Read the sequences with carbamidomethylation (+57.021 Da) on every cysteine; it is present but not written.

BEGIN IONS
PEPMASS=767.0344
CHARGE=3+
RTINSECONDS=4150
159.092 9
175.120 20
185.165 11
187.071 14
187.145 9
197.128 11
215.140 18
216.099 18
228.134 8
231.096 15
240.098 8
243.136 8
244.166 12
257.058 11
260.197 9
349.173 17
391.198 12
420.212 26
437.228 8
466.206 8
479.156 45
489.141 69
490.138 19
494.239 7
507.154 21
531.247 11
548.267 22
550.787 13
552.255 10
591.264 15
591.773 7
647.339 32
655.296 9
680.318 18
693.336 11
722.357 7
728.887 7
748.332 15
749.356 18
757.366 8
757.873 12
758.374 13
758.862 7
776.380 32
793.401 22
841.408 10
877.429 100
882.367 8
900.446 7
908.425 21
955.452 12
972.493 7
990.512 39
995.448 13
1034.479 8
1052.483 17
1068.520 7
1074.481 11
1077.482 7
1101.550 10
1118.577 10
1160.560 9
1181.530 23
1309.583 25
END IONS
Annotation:
* 349.173 = y3 +SDK
* 420.212 = y4 +A
* 548.267 = y5 +Q
* 647.339 = y6 +V
* 776.380 = y7 +E
* 877.429 = y8 +T
* 990.512 = y9 +I
* 1118.577 = y10 +Q
* 437.228 = b3 +WLH
* 552.255 = b4 +D
* 680.318 = b5 +Q
* 793.401 = b6 +I
* 908.425 = b7 +D
* 995.448 = b8 +S
* 1052.483 = b9 +G
* 1181.530 = b10 +E
* 591.264 = b10^2
* 1309.583 = b11 +Q
* 655.296 = b11^2
* 531.247 = y5-17
* 758.374 = y7-18
* 972.493 = y9-18
* 1101.550 = y10-17
* 550.787 = y10-18^2
* 1034.479 = b9-18
* 187.071 = int. GE
* 187.145 = int. IT-28
* 197.128 = int. IT-18
* 215.140 = int. IT
* 228.134 = int. VQ
* 231.096 = int. TE
* 494.239 = int. LHDQ
* 159.092 = immonium W
Plausible peptides:
#1 WLHDQIDSGEQITEVQASDK (prob. 0.98)
Monoisotopic mass: 2298.0764 Da
Precursor mass error: +2.2 ppm
Explained intensity: 59%
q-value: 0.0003
Order taken from the database: W1-H3, S18-K20

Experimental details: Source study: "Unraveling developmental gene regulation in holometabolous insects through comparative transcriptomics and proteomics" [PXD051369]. Taxon: Bombyx mori. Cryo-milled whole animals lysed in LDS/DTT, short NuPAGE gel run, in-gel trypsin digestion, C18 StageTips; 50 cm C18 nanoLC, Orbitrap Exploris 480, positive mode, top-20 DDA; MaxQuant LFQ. Sample conditions: material: whole animal; time: pupa, day 3 post-pupation; stage: pupa. Enzymatic digestion was performed using trypsin. Instrument: Orbitrap Exploris 480; fragmentation: HCD.